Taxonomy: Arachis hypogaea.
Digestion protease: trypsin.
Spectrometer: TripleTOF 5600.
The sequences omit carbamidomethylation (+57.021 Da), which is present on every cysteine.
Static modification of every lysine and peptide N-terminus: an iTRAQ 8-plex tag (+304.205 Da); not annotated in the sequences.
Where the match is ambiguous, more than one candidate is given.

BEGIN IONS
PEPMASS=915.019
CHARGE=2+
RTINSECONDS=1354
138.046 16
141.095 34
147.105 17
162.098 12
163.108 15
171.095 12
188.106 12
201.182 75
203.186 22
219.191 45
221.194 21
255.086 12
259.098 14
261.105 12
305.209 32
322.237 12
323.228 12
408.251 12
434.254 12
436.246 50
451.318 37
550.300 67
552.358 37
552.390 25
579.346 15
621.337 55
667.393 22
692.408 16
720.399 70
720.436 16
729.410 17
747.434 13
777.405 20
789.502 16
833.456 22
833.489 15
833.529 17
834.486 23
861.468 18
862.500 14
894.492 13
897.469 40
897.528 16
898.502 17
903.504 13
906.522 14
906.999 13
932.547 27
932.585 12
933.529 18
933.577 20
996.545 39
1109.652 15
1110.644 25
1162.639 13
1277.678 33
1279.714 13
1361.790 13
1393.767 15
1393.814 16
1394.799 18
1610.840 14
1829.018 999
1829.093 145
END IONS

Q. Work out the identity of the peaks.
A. [(451.318, "y1"), (552.358, "y2"), (667.393, "y3"), (897.469, "y5"), (996.545, "y6"), (1109.652, "y7"), (1393.767, "y10"), (436.246, "b1"), (550.300, "b2"), (621.337, "b3"), (720.399, "b4"), (833.489, "b5"), (932.547, "b6"), (1162.639, "b8"), (1277.678, "b9"), (408.251, "a1"), (692.408, "a4"), (906.522, "parent-NH3^2+"), (1829.018, "parent"), (305.209, "whole tag")]

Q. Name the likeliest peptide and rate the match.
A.
1) MNAVLVTEDTK | confident

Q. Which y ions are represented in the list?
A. y1, y2, y3, y5, y6, y7 and y10.

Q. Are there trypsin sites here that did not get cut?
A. None present.

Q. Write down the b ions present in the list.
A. b1, b2, b3, b4, b5, b6, b8 and b9.

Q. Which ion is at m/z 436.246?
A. You are looking at b1 at m/z 436.246, which corresponds to the first residue (M), charge 1+.